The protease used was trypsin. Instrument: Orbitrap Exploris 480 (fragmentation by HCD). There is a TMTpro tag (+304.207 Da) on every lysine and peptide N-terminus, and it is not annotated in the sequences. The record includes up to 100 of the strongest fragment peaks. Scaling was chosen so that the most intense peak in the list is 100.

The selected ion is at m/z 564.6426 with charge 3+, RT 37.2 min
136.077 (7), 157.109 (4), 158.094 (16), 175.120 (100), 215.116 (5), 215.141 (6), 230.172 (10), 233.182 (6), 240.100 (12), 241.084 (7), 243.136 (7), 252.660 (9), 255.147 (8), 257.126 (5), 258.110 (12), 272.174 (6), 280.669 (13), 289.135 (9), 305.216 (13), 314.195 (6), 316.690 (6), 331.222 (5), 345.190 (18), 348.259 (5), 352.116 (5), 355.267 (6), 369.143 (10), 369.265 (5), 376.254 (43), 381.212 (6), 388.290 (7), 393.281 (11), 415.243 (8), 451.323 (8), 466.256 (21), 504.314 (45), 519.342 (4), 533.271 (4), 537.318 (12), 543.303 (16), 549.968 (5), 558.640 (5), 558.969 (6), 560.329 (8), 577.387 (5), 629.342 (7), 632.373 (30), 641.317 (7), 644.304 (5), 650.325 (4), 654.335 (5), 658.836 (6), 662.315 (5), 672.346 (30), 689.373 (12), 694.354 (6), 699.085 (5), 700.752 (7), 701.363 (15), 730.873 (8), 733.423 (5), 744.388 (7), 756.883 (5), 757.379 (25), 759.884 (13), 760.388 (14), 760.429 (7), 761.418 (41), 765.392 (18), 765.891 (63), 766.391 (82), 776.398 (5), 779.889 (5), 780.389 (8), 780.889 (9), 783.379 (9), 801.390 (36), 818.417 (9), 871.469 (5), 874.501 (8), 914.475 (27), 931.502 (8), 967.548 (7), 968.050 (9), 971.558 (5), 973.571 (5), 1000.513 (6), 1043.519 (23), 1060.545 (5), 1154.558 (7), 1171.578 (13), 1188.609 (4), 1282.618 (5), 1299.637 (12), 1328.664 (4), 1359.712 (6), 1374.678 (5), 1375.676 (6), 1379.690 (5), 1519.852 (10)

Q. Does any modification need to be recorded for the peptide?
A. Nope.

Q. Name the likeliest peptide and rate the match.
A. AQQELEEQTRR
Reliability: secure, 99%

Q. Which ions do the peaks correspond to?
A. y1-H2O 157.109; y1-NH3 158.094; y1 175.120; EL-CO internal 215.141; QE-H2O internal 240.100; EL internal 243.136; QQ internal 257.126; QE internal 258.110; y4²⁺ 280.669; cleaved tag 305.216; y2-NH3 314.195; y2 331.222; y5²⁺ 345.190; a1 348.259; b1 376.254; y3-NH3 415.243; y7²⁺ 466.256; b2 504.314; y4-NH3 543.303; precursor-H2O³⁺ 558.640; precursor-NH3³⁺ 558.969; y4 560.329; b3 632.373; y10-NH3²⁺ 650.325; y10²⁺ 658.836; y5-NH3 672.346; y5 689.373; a4 733.423; b4-NH3 744.388; b4 761.418; y6-NH3 801.390; y6 818.417; b5 874.501; y7-NH3 914.475; y7 931.502; y8-NH3 1043.519; y8 1060.545; y9-NH3 1171.578; y9 1188.609; y10-NH3 1299.637

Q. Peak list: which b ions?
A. b1, b2, b3, b4 and b5.

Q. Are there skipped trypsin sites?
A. 1, located after R10.